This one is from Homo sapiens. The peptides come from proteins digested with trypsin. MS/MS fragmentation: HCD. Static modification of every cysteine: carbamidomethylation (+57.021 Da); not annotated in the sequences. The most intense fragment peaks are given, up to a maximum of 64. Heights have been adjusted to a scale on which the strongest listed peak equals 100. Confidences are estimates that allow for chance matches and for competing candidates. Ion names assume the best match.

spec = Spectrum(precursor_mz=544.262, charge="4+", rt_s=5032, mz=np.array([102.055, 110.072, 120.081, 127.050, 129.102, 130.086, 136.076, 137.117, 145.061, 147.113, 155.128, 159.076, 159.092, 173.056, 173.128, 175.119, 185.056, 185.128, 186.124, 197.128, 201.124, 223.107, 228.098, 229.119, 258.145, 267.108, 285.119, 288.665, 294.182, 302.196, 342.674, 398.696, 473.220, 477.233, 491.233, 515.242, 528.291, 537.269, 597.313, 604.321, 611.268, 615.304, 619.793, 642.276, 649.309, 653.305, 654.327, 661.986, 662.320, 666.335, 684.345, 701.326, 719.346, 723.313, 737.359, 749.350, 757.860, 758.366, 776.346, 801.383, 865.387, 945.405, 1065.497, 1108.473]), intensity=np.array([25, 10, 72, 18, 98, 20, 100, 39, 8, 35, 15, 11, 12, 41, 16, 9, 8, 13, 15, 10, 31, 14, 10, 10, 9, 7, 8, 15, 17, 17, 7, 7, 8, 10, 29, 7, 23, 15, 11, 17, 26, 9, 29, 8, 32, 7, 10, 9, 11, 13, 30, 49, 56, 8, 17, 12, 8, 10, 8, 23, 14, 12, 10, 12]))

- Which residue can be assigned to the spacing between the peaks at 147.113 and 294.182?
  Between the peaks lies a gap of 147.069, matching phenylalanine (F), for which the residue mass is 147.068.

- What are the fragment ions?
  {"102.055": "immonium E", "120.081": "immonium F", "129.102": "y1-H2O", "130.086": "y1-NH3", "136.076": "immonium Y", "145.061": "a2", "147.113": "y1", "173.056": "b2", "294.182": "y2", "537.269": "y4", "615.304": "y16^3", "619.793": "y10^2", "701.326": "y11^2", "749.350": "y6", "757.860": "y12^2", "758.366": "y12^2 isotope", "801.383": "y13^2"}

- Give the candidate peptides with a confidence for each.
  1) GDGTGGKSIYGERFPDENFK [0.99]

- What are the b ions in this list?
  b2.

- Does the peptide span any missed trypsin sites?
  It contains 2, located after K7 and R13.

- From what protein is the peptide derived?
  Peptidyl-prolyl cis-trans isomerase B (PPIB, P23284), residues 110 to 129.

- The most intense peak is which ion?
  Identity of m/z 136.076: immonium Y - the immonium ion of tyrosine.